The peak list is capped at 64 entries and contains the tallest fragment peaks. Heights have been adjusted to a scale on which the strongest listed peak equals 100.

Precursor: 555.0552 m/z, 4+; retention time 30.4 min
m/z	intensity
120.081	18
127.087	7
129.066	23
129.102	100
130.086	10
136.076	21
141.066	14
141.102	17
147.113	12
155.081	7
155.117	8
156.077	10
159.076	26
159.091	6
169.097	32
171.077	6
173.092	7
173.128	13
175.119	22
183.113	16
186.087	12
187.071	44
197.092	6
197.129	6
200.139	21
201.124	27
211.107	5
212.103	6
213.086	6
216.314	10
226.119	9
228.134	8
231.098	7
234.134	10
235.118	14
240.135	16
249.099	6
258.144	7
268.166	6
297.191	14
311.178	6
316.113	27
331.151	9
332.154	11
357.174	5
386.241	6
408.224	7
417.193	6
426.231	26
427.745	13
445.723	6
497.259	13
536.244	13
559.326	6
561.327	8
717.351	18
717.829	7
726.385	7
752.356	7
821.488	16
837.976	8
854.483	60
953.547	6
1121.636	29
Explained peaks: {"b2": 129.066, "y1-H2O": 129.102, "y1-NH3": 130.086, "y1": 147.113, "b3": 186.087, "y8(2+)": 427.745, "y11(2+)": 561.327, "y16(2+)": 837.976, "y8": 854.483, "y9": 953.547, "y11": 1121.636}
Hits:
#1 GAGEEVPAKEKPAVPVRPNGSK: 90%
Modified residues: none
Bond coverage: 7 of 21
Neutral mass: 2216.192 Da
Stretches of unproven order: G1-A2, E4-V6, P7-K11, P12-A13, P15-S21

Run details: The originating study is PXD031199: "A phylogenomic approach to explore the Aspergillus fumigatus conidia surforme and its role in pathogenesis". The sample: material: conidial surface peptides (trypsin shaving); medium: potato dextrose agar. Digested with trypsin. Instrument: Q Exactive HF.